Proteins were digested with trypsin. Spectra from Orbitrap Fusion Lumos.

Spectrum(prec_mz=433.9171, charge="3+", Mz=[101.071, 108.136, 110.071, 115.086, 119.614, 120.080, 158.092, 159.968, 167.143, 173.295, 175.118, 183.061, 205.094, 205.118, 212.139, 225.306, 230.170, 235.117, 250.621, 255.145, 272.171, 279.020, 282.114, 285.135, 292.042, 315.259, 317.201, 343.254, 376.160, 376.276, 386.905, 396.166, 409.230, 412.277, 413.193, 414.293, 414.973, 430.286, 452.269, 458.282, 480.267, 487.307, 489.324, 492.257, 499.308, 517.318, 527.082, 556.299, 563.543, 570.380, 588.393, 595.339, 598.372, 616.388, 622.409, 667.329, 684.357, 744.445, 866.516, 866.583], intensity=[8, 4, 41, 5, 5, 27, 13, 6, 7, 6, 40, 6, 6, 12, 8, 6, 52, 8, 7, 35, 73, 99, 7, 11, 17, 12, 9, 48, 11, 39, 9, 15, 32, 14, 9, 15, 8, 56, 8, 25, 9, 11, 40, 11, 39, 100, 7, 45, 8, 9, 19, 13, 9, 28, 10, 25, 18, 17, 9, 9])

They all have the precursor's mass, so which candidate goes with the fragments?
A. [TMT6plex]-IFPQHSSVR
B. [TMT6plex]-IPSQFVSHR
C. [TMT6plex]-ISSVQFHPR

C, sequence [TMT6plex]-ISSVQFHPR. Matched b and y fragment ions: 2 for A, 2 for B and 11 for C.

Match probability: 0.99
Annotation: b3 at 517.318, y2 at 272.171, b2 at 430.286, tag ion at 230.170, b1 at 343.254, y4 at 556.299, imm H at 110.071, y1 at 175.118, a3 at 489.324, b3-H2O at 499.308, y2-NH3 at 255.145, y3 at 409.230, b4 at 616.388, imm F at 120.080, y5-NH3 at 667.329, a4 at 588.393, y5 at 684.357, b5 at 744.445, b2-H2O at 412.277, y1-NH3 at 158.092, y3++ at 205.118, a1 at 315.259, int FH at 285.135, int QFH at 413.193, b4-H2O at 598.372, int HP at 235.117, imm Q at 101.071